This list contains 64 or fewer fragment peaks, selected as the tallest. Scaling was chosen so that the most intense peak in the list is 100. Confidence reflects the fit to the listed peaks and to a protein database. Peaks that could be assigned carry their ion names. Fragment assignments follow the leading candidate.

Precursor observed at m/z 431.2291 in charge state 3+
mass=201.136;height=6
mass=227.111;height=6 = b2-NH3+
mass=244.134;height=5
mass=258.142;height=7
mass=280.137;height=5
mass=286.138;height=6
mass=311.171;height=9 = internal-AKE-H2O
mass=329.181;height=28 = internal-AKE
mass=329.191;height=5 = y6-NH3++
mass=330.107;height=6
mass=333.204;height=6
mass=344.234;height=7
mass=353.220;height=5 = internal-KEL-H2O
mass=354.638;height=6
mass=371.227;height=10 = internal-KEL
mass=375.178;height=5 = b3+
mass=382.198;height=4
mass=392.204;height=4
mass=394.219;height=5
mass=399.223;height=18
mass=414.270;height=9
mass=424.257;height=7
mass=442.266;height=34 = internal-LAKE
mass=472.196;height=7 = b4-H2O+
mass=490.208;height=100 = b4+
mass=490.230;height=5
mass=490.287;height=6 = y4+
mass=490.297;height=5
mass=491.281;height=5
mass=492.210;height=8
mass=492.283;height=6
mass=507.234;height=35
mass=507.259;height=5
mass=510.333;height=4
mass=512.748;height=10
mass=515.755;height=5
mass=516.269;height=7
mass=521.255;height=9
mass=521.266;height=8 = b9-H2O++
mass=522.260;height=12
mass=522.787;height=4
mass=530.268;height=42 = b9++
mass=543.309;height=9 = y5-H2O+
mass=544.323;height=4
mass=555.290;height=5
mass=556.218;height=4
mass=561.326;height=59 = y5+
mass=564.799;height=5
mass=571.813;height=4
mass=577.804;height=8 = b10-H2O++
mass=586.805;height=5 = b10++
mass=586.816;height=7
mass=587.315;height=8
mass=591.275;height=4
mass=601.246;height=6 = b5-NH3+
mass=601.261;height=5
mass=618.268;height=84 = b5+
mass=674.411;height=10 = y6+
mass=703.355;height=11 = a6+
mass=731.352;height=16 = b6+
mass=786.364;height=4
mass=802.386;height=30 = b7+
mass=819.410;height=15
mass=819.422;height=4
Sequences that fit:
1) SRMDQLAKELT: 0.99
Modifications: none | Monoisotopic mass: 1290.6602 Da | Precursor error: +4.1 ppm | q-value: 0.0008 | Protein match: Chromogranin-A (Chga, P26339) | Residues: 359-369 | Species: Mus musculus | Measured neutral mass: 1290.665 Da | Residues whose order the peaks leave open: S1-M3, K8-E9

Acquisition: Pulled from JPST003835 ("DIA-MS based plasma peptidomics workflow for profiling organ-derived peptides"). This sample is of Mus musculus origin. Experimental condition: material: pancreas; extract: endogenous peptide extract. The peptides were measured without protease digestion. Mass spectrometer used: timsTOF HT.